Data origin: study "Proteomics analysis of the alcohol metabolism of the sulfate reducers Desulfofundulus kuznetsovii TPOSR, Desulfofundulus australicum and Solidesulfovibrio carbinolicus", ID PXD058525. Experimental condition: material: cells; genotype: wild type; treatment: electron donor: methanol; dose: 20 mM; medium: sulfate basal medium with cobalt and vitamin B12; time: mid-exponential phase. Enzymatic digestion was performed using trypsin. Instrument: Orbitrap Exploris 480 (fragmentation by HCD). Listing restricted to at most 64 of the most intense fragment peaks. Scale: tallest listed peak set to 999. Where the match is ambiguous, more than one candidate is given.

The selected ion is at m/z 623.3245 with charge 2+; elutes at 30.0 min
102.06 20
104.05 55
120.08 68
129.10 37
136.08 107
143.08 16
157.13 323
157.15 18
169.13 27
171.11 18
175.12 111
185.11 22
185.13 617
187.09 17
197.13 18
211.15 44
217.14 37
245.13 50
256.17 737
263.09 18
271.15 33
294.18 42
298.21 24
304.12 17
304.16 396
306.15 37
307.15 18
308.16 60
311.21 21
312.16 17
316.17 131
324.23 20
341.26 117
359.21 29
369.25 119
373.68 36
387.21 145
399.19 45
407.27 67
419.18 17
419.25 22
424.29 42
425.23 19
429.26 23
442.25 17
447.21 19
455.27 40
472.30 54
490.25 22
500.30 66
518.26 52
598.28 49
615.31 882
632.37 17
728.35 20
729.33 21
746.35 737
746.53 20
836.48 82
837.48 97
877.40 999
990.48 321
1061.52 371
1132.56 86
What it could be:
  LAALMMPVDER - 99%
PTMs: none; Molecular formula: C53H92N14O16S2; Theoretical neutral mass: 1244.6257 Da; Precursor error: +7.0 ppm; Intensity explained: 84%; Observed mass: 1244.634 Da
Annotation: y(1) = 175.12, y(2) = 304.16, y(4) = 518.26, y(5) = 615.31, y(5)^2 = 308.16, y(6) = 746.35, y(6)^2 = 373.68, y(7) = 877.40, y(8) = 990.48, y(9) = 1061.52, y(10) = 1132.56, b(2) = 185.13, b(3) = 256.17, b(4) = 369.25, y(5)-NH3 = 598.28, y(6)-H2O = 728.35, y(6)-NH3 = 729.33, a(2) = 157.13, a(4) = 341.26, int(AA) = 143.08, int(PV-CO) = 169.13, int(PV) = 197.13, int(LM-CO) = 217.14, int(LM) = 245.13, int(MM) = 263.09, int(PVD) = 312.16, int(ALM) = 316.17, int(AALM) = 387.21, int(ALMM) = 447.21, imm. E = 102.06, imm. M = 104.05